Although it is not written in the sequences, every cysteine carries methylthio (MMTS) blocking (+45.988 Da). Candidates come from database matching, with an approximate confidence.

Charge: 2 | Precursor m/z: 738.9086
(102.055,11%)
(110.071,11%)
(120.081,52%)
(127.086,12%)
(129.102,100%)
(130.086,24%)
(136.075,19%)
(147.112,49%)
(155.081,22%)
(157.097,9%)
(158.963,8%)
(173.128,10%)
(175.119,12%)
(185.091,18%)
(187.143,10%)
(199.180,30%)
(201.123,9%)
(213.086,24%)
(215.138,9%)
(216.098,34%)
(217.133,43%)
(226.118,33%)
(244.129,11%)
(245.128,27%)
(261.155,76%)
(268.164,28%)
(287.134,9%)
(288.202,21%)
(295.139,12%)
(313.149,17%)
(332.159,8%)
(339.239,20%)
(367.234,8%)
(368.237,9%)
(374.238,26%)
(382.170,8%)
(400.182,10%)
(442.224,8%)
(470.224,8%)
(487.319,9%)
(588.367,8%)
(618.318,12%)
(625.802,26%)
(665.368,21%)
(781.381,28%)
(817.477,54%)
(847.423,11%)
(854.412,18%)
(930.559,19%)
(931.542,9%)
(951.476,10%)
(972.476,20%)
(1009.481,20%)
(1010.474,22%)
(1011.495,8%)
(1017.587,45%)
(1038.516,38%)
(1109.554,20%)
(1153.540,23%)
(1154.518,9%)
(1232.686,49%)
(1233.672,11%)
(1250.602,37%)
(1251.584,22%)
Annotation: y1 (147.112); y2 (261.155); y3 (374.238); y4 (487.319); y5 (588.367); y7 (817.477); y8 (930.559); y9 (1017.587); y11 (1232.686); y12^2 (665.368); b2 (245.128); b3 (332.159); y1-H2O (129.102); y1-NH3 (130.086); y2-NH3 (244.129); b9-H2O (972.476); a2 (217.133); int(PSQ-H2O) (295.139); int(PSQ) (313.149); int(PSQS) (400.182); immonium F (120.081)
Best hit: FPSQSITQTLINK
Est. probability: 0.99
Mods: none; Formula: C66H109N17O21; Error: +2.9 ppm; Matched intensity: 48%; Residues whose order the peaks leave open: T7-Q8

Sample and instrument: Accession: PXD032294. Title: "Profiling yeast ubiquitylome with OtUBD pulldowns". The origin of the sample is Saccharomyces cerevisiae. Sample details: material: whole cell lysate, affinity pulldown eluate; medium: YPD; time: mid-exponential phase. Proteins were cut into peptides with trypsin. Instrument for these spectra: Q Exactive.